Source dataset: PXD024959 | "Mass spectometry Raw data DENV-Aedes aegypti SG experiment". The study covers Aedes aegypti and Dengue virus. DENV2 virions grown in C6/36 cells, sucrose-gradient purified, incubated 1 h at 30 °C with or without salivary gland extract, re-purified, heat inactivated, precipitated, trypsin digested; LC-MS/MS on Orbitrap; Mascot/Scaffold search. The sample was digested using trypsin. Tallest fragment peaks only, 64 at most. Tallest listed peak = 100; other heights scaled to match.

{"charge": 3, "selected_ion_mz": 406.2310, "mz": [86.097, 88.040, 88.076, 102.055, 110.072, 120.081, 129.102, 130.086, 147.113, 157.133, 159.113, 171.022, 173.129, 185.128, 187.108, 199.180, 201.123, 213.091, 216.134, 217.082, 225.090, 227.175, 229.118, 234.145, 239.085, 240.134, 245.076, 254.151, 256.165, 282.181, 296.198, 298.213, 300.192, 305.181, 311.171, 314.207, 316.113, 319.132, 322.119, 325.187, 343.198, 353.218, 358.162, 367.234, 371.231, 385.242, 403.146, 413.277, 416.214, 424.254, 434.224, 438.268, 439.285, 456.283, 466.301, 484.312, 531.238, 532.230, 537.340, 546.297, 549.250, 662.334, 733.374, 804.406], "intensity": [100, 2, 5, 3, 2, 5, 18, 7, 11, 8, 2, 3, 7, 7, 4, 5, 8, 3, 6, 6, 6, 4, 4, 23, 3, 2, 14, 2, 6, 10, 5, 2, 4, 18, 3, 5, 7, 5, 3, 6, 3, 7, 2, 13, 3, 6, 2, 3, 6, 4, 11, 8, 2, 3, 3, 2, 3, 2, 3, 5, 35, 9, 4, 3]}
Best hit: VSILAAIDEASK
Assignment confidence: almost certain, 99%
Runners-up: none
Mods: none
Calculated mass: 1215.6711 Da
Protein match: Apolipoprotein A-I (APOA1, P15497)
Position in protein: 249-260
Protein's organism: Bos taurus
Precursor neutral mass: 1215.671 Da
What each peak is:
147.113  y1
234.145  y2
305.181  y3
434.224  y4
549.250  y5
662.334  y6
733.374  y7
804.406  y8
187.108  b2
300.192  b3
413.277  b4
484.312  b5
129.102  y1-H2O
130.086  y1-NH3
216.134  y2-H2O
416.214  y4-H2O
531.238  y5-H2O
532.230  y5-NH3
282.181  b3-H2O
466.301  b5-H2O
537.340  b6-H2O
159.113  a2
157.133  internal LA-CO
173.129  internal SI-CO
185.128  internal LA
199.180  internal IL-CO
201.123  internal SI
217.082  internal DE-CO
227.175  internal IL
229.118  internal ID
245.076  internal DE
256.165  internal LAA
296.198  internal SIL-H2O
298.213  internal ILA
314.207  internal SIL
316.113  internal DEA
358.162  internal IDE
385.242  internal SILA
403.146  internal DEAS
86.097  Imm-L/I
88.040  Imm-D
102.055  Imm-E